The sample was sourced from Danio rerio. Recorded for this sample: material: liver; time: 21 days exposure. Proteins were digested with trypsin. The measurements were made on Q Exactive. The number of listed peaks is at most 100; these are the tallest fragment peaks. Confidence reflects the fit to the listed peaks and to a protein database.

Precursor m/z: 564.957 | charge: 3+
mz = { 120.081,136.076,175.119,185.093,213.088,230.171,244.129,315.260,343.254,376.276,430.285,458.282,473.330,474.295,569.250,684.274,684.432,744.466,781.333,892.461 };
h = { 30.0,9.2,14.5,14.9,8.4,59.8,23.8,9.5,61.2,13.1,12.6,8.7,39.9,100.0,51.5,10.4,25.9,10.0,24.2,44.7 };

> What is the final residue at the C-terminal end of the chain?
R, arginine.

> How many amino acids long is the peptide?
12 residues.

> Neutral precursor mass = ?
With 1.00728 as the proton mass, (m/z − 1.00728) × 3 = 1691.849 Da.

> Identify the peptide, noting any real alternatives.
[TMT6plex]-LMPILDPDYAC[Carbamidomethyl]R
Match confidence: 0.99

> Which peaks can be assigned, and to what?
175.119 (y1), 569.250 (y4), 684.274 (y5), 781.333 (y6), 343.254 (b1), 474.295 (b2), 684.432 (b4), 315.260 (a1), 185.093 (int. DP-CO), 213.088 (int. DP), 136.076 (immonium Y), 230.171 (whole tag)

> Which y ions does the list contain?
y1, y4, y5 and y6.

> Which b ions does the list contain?
b1, b2 and b4.

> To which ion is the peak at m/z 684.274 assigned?
The ion y5 accounts for m/z 684.274: the last 5 residues (DYACR), charge 1+.